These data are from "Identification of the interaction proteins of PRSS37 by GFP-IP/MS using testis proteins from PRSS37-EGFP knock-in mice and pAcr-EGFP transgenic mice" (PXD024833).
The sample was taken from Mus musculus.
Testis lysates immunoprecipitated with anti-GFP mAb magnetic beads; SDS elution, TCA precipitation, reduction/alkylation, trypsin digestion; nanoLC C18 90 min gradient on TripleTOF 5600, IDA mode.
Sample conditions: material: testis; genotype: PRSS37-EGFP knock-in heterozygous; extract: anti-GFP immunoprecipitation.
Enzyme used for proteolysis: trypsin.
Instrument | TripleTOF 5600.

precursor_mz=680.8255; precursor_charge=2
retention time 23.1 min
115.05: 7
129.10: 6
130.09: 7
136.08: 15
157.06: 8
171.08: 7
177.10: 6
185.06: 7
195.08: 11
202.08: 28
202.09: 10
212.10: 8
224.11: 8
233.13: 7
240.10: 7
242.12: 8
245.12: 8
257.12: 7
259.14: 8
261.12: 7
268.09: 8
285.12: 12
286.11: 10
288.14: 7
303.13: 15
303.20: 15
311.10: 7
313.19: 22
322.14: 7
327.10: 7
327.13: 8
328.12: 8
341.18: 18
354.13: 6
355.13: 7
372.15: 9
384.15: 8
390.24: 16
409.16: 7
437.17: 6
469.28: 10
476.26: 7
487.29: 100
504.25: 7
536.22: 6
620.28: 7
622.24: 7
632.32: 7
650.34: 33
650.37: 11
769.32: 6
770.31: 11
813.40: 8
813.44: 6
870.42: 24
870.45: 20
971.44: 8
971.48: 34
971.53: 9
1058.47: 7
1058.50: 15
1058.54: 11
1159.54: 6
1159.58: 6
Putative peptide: SNTSTGYYPSGVK
Confidence in the match: high
Bond coverage: 9 of 12
Taxon: Mus musculus
Observed mass: 1359.636 Da
Order not fixed by the main ion series: S1-N2, G11-K13
Peak annotations:
115.05: 7 <none>
129.10: 6 <y1-H2O+>
130.09: 7 <y1-NH3+>
136.08: 15 <imm Y>
157.06: 8 <none>
171.08: 7 <none>
177.10: 6 <none>
185.06: 7 <b2-NH3+>
195.08: 11 <none>
202.08: 28 <b2+>
202.09: 10 <none>
212.10: 8 <none>
224.11: 8 <none>
233.13: 7 <none>
240.10: 7 <none>
242.12: 8 <none>
245.12: 8 <none>
257.12: 7 <none>
259.14: 8 <none>
261.12: 7 <int YP>
268.09: 8 <none>
285.12: 12 <b3-H2O+>
286.11: 10 <b3-NH3+>
288.14: 7 <none>
303.13: 15 <b3+>
303.20: 15 <y3+>
311.10: 7 <none>
313.19: 22 <none>
322.14: 7 <none>
327.10: 7 <none>
327.13: 8 <int YY>
328.12: 8 <none>
341.18: 18 <int PSGV>
354.13: 6 <none>
355.13: 7 <none>
372.15: 9 <b4-H2O+>
384.15: 8 <int GYY>
390.24: 16 <y4+>
409.16: 7 <none>
437.17: 6 <none>
469.28: 10 <y5-H2O+>
476.26: 7 <none>
487.29: 100 <y5+>
504.25: 7 <none>
536.22: 6 <none>
620.28: 7 <none>
622.24: 7 <none>
632.32: 7 <none>
650.34: 33 <y6+>
650.37: 11 <none>
769.32: 6 <none>
770.31: 11 <none>
813.40: 8 <y7+>
813.44: 6 <none>
870.42: 24 <y8+>
870.45: 20 <none>
971.44: 8 <none>
971.48: 34 <y9+>
971.53: 9 <none>
1058.47: 7 <none>
1058.50: 15 <y10+>
1058.54: 11 <none>
1159.54: 6 <none>
1159.58: 6 <y11+>